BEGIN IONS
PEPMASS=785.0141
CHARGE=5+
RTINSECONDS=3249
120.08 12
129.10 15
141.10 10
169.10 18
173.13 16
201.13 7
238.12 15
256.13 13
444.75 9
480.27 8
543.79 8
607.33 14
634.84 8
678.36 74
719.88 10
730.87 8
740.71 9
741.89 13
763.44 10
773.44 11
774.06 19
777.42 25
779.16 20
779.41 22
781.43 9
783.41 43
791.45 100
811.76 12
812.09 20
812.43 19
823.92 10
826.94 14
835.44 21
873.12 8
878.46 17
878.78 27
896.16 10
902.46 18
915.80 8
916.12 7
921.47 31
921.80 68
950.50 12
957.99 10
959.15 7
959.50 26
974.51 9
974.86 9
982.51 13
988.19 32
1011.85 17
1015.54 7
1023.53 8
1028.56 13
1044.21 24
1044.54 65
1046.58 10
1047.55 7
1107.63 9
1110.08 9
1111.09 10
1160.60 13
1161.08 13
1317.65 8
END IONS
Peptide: LAHGIDALPASLEEALTELSKDSVMKDALGEHIYQR 90%
Theoretical neutral mass: 3919.9990 Da | Precursor error: +9.0 ppm | Intensity explained: 57% | Backbone bonds with an ion: 17 of 35 | Source protein: Glutamine synthetase (DEACI_1897, A0A8S0VWU5) | Position in protein: 378-413 | Taxon: Acididesulfobacillus acetoxydans | Precursor neutral mass: 3920.034 Da | Residues the ladder does not order: L1-D6, E18-D22, S23-V24, M25-D27, G30-R36
Interpreted peaks: y7 902.46, y8 1015.54, y9++ 543.79, y12++ 730.87, y14++ 823.92, y19++ 1110.08, y20++ 1160.60, y20+++ 774.06, y21+++ 811.76, y22+++ 835.44, y23+++ 878.46, y24+++ 921.47, y25+++ 959.15, y26+++ 988.19, y27+++ 1011.85, y28+++ 1044.21, b6 607.33, b7 678.36, b8 791.45, b9++ 444.75, b10++ 480.27, b11 1046.58, b8-H2O 773.44, b11-H2O 1028.56, internal-PAS-H2O 238.12, internal-PAS 256.13, y24+++ iso1 921.80, y28+++ iso1 1044.54

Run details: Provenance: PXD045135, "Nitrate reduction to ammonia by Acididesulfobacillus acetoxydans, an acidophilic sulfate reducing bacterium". Sample source (organism): Acididesulfobacillus acetoxydans. Recorded for this sample: strain: DSM 29876; material: cells; medium: anoxic basal medium with glycerol and yeast extract; time: mid-exponential phase; treatment: nitrate as electron acceptor (20 mM nitrate). The peptides come from proteins digested with trypsin. Tandem mass spectra were obtained on Orbitrap Exploris 480 by means of HCD fragmentation.